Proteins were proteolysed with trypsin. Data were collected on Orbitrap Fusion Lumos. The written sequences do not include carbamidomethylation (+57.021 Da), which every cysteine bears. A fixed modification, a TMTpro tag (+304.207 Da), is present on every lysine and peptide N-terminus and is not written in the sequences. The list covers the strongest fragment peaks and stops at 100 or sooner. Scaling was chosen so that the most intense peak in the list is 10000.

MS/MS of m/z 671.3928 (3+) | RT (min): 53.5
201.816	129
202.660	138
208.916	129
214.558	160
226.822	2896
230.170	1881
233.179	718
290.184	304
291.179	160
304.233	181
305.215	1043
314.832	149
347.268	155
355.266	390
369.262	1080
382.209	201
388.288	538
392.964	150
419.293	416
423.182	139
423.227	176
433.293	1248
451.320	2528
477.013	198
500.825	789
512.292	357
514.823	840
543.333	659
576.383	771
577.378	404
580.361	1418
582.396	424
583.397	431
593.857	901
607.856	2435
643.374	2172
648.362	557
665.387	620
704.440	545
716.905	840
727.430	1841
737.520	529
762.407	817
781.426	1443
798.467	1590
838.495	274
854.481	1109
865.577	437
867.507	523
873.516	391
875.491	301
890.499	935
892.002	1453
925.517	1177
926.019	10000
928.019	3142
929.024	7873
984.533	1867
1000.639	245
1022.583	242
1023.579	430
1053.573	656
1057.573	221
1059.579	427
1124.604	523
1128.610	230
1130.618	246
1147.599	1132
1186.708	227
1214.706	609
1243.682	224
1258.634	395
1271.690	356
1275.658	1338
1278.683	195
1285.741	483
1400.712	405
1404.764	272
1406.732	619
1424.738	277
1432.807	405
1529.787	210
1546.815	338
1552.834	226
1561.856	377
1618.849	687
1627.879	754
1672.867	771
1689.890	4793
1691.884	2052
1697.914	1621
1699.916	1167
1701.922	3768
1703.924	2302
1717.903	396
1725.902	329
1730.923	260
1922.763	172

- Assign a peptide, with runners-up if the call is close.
  KQYGEAFEK
ID confidence: 0.99

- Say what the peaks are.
  305.215 -> cleaved tag; 369.262 -> b1(2+); 433.293 -> b2(2+); 451.320 -> y1; 514.823 -> b3(2+); 543.333 -> b4(2+); 580.361 -> y2; 607.856 -> b5(2+); 643.374 -> b6(2+); 665.387 -> parent-H2O(3+); 716.905 -> b7(2+); 727.430 -> y3; 737.520 -> b1; 781.426 -> b8(2+); 798.467 -> y4; 865.577 -> b2; 984.533 -> y6; 1000.639 -> a3; 1147.599 -> y7; 1186.708 -> a5; 1214.706 -> b5; 1258.634 -> y8-NH3; 1275.658 -> y8; 1285.741 -> b6; 1432.807 -> b7; 1561.856 -> b8
Apparently also in the isolation window: GASQNIIPSSTGAAK (3+, m/z 670.72): 648.362 -> b4; 762.407 -> b5; 838.495 -> y6; 875.491 -> b6; 1022.583 -> y8